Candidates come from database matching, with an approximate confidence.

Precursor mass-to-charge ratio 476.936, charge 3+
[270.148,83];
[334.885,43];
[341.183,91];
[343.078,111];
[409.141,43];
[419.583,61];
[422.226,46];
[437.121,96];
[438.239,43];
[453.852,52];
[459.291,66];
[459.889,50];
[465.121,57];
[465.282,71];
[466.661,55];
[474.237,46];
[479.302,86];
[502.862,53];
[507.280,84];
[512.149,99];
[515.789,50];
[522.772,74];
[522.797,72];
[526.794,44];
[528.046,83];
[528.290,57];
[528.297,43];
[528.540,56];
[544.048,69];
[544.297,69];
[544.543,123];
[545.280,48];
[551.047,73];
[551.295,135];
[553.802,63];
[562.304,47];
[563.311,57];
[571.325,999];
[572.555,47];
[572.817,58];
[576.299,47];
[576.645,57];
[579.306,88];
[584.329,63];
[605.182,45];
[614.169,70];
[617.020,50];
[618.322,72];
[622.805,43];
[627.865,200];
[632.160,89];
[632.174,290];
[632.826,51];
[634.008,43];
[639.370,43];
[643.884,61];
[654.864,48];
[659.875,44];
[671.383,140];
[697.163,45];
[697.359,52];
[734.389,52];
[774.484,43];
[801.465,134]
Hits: {"SSLPDKKKEFLH": "99%"}
Modified residues: none
Cleavages seen: 8 of 11
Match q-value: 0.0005
Source protein: Lipoyl synthase, mitochondrial (Lias, Q99M04)
Stretches of unproven order: F10-H12
Fragment assignments:
270.148 → b3-H2O
341.183 → int. PDK
465.282 → y7(2+)
507.280 → b9(2+)
522.797 → y8(2+)
545.280 → y4
571.325 → y9(2+)
627.865 → y10(2+)
671.383 → y11(2+)
801.465 → y6

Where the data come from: This one is from Mus musculus. Experimental condition: material: liver; extract: endogenous peptide extract. Peptides analyzed as is, no protease digest. Spectra from timsTOF HT.